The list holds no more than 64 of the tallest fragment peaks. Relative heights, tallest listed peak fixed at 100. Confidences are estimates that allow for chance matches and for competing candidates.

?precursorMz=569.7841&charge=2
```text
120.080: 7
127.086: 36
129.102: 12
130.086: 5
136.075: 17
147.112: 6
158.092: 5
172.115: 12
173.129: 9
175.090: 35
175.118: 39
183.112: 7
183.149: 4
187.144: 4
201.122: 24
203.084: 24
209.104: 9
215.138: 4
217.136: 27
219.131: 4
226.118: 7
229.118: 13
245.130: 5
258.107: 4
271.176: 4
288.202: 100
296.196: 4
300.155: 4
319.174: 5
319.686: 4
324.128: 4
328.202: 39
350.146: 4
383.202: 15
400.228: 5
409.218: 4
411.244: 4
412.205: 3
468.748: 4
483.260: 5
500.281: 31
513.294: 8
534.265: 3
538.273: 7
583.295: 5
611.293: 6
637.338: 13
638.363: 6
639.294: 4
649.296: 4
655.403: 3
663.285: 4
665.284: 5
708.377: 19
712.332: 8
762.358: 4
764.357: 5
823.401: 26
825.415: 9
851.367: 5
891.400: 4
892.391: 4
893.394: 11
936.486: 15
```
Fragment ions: y1 +R (175.118), y2 +I (288.202), y4 +PD (500.281), y5 +H (637.338), y5 2+ (319.174), y6 +A (708.377), y7 +D (823.401), y7 2+ (412.205), y8 +L (936.486), y8 2+ (468.748), y9 2+ +M (534.265), b2 +AM (203.084), b6 (639.294), b8 +PD (851.367), y1-NH3 (158.092), y2-NH3 (271.176), a2 (175.090), a6 (611.293), LD-CO internal (201.122), AH internal (209.104), ML-CO internal (217.136), LD internal (229.118), ML internal (245.130), LDA internal (300.155), DAH internal (324.128), HPD internal (350.146)
Call: AMLDAHPDIR [very strong, 99%]
Chemical formula: C48H79N15O15S | Precursor mass error: -5.6 ppm | From protein: Protein-tyrosine sulfotransferase 1 (Tpst1, O70281) | Location: 87-96 | Protein's organism: Mus musculus | Residues the ladder does not order: P7-D8

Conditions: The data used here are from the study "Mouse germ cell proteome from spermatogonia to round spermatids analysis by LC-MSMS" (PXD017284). Sample: Mus musculus. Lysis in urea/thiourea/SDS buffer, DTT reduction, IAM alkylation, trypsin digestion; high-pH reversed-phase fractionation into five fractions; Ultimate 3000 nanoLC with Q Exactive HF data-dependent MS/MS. Sample details: material: male germ cells; fraction: fraction 1. The proteins had been digested by trypsin. Measured on Q Exactive HF (HCD).